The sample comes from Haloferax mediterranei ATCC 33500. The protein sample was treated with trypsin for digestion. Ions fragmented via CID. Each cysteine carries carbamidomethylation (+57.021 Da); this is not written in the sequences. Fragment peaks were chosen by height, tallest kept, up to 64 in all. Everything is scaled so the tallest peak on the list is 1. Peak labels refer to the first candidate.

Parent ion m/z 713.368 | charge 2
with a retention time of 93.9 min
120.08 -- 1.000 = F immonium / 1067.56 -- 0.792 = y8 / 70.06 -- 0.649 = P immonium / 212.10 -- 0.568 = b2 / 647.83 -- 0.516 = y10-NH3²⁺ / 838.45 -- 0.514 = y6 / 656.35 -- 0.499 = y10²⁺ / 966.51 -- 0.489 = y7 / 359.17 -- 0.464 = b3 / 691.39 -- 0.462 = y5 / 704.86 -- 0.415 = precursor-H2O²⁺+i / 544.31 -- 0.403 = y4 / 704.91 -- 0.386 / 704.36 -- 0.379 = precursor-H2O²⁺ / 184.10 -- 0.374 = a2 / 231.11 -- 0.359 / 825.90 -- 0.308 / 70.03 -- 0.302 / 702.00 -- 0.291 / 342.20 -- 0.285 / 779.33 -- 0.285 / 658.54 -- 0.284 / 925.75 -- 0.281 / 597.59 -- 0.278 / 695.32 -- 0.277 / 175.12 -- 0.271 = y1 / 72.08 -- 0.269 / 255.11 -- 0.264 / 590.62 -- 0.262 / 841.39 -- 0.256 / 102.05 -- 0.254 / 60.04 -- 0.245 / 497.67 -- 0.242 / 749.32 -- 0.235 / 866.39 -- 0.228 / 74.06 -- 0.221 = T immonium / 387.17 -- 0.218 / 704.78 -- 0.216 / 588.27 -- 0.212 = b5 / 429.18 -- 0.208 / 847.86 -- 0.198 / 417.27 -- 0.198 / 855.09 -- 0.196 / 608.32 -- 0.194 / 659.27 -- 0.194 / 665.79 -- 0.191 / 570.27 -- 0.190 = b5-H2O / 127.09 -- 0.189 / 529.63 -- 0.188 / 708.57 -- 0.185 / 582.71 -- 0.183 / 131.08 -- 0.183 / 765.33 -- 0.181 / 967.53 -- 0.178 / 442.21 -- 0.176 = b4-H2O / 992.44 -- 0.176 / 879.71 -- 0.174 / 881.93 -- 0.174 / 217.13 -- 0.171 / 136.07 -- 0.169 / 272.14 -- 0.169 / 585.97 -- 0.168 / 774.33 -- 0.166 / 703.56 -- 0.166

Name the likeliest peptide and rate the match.
NPFTQFFQLQR (0.99)

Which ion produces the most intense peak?
Identity of m/z 120.08: F immonium - the immonium ion of phenylalanine.

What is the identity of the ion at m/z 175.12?
The peak at m/z 175.12 is the ion y1, which here means the last residue (R), charge 1+.

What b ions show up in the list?
b2, b3 and b5.

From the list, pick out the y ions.
y1, y4, y5, y6, y7, y8 and y10.